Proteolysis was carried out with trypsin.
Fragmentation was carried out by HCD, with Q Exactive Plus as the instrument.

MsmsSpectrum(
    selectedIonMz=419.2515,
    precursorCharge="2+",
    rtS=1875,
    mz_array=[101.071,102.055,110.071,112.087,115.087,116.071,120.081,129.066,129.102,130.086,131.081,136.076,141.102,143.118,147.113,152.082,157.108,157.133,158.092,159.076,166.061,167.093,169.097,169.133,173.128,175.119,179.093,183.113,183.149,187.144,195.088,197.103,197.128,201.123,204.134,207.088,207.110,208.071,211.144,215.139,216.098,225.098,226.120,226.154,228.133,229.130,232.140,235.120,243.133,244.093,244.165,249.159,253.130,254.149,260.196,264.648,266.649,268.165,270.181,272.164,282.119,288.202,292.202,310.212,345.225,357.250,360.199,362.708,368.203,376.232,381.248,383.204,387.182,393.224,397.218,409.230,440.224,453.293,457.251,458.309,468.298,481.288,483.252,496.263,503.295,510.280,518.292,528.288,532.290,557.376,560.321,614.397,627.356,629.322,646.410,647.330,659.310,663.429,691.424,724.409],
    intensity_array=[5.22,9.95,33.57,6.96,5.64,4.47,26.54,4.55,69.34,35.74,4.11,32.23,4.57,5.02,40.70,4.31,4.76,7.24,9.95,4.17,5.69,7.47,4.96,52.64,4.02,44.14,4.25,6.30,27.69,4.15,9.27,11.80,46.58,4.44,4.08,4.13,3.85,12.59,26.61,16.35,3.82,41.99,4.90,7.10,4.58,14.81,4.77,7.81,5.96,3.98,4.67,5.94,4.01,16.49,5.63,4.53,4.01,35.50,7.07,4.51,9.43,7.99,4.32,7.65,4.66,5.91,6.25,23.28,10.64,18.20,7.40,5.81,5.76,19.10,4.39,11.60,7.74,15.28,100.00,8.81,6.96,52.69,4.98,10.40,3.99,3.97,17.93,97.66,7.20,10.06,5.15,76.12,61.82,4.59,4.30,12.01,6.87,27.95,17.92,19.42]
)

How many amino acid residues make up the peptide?
The peptide is 9 residues long.

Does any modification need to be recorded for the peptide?
No modification to report.

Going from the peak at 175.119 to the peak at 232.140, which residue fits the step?
The gap equals 57.021 and corresponds to glycine (G), which has a residue mass of 57.021.

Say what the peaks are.
175.119 -> y1 +R, 232.140 -> y2 +G, 360.199 -> y4 +AG, 457.251 -> y5 +P, 229.130 -> y5^2, 528.288 -> y6 +A, 264.648 -> y6^2, 627.356 -> y7 +V, 724.409 -> y8 +P, 362.708 -> y8^2, 211.144 -> b2 +LP, 310.212 -> b3 +V, 381.248 -> b4 +A, 157.108 -> y1-H2O, 158.092 -> y1-NH3, 440.224 -> y5-NH3, 292.202 -> b3-H2O, 183.149 -> a2, 226.120 -> int. PAG, 268.165 -> int. PVA, 112.087 -> Imm-R-NH3

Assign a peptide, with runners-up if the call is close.
LPVAPAGGR
Confidence in the match: very strong
Lower-ranked matches: nothing close